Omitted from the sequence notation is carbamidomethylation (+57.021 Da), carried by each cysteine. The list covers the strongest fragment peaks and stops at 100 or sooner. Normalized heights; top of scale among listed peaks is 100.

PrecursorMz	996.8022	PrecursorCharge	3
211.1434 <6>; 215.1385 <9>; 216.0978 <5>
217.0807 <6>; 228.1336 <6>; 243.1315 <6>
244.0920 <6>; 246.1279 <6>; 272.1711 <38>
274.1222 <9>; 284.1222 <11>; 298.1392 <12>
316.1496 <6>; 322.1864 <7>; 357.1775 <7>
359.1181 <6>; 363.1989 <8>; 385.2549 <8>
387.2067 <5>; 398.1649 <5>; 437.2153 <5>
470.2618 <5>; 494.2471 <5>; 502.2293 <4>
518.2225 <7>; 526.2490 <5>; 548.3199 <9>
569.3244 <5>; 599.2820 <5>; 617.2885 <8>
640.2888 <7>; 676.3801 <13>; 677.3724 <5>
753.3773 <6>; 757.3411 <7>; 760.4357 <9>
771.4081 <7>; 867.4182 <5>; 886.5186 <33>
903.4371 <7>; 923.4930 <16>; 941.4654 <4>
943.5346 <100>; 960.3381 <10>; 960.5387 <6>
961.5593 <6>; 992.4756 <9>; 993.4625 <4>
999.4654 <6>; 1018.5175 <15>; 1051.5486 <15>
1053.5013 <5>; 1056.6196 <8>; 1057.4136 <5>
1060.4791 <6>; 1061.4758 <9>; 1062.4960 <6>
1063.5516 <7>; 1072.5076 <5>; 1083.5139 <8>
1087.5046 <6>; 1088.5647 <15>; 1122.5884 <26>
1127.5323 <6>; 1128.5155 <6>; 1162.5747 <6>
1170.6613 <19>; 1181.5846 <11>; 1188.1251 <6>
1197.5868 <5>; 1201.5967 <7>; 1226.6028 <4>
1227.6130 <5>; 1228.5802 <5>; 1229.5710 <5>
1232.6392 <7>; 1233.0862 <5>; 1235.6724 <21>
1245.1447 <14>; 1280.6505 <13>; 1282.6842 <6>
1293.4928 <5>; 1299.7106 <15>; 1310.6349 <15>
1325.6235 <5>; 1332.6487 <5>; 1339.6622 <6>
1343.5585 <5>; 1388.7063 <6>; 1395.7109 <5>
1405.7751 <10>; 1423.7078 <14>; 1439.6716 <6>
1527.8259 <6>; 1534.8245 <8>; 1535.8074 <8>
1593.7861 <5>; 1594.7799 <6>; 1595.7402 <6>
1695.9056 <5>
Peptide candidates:
#1 DTVW(+15.99)VSCEGENPADIENIGPIQYIPR (prob. 75%)
Neutral mass: 2987.385 Da
Peak annotations:
217.0807: b2
272.1711: y2
284.1222: int. PAD
298.1392: b3-18
316.1496: b3
357.1775: int. IEN
385.2549: y3
398.1649: int. GENP
470.2618: int. IENI
518.2225: b4
526.2490: int. PADIE
548.3199: y4
599.2820: b5-18
617.2885: b5
640.2888: int. PADIEN
676.3801: y5
886.5186: y7
943.5346: y8
1056.6196: y9
1170.6613: y10
1282.6842: y11-17
1293.4928: b11
1299.7106: y11
1527.8259: y13
1695.9056: y15

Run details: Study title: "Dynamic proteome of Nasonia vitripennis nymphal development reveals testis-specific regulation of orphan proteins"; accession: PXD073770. Taxonomy: Nasonia vitripennis. Protease used: trypsin. Run on Q Exactive HF.